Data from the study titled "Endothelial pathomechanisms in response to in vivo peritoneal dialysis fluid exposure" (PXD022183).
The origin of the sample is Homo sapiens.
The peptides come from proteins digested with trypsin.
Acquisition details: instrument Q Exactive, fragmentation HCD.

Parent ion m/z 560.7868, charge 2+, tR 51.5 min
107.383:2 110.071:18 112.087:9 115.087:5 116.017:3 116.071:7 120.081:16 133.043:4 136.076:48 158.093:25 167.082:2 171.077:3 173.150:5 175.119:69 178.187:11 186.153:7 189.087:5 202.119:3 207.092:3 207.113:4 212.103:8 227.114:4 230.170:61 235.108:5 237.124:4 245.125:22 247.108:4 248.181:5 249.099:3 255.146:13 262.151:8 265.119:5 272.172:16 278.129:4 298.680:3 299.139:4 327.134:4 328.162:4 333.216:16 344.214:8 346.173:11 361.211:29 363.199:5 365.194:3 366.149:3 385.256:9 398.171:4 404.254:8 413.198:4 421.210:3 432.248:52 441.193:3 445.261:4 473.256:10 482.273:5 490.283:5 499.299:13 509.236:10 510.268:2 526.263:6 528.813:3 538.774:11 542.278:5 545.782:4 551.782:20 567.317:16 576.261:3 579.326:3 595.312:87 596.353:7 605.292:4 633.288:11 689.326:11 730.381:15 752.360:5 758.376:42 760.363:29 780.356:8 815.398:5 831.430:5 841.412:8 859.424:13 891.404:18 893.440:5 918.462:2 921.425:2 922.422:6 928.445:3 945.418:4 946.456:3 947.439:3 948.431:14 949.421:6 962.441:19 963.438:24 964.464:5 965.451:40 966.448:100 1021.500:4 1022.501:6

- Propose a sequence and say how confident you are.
  - (tmt)-MAYYTSR - 0.99

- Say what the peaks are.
  112.087  R-NH3 immonium
136.076  Y immonium
158.093  y1-NH3
171.077  internal-TS-H2O
175.119  y1
189.087  internal-TS
207.113  internal-AY-CO
230.170  whole tag
235.108  internal-AY
237.124  internal-YT-CO
245.125  y2-NH3
247.108  internal-YT-H2O
262.151  y2
265.119  internal-YT
299.139  internal-YY-CO
327.134  internal-YY
333.216  a1
346.173  y3-NH3
361.211  b1
363.199  y3
398.171  internal-AYY
404.254  a2
432.248  b2
509.236  y4-NH3
526.263  y4
551.782  parent-H2O++
567.317  a3
595.312  b3
689.326  y5
730.381  a4
758.376  b4
760.363  y6
831.430  a5
841.412  b5-H2O
859.424  b5
918.462  a6
928.445  b6-H2O
946.456  b6

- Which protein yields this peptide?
  Collagen alpha-1(XVI) chain (COL16A1, Q07092), residues 1455 to 1461.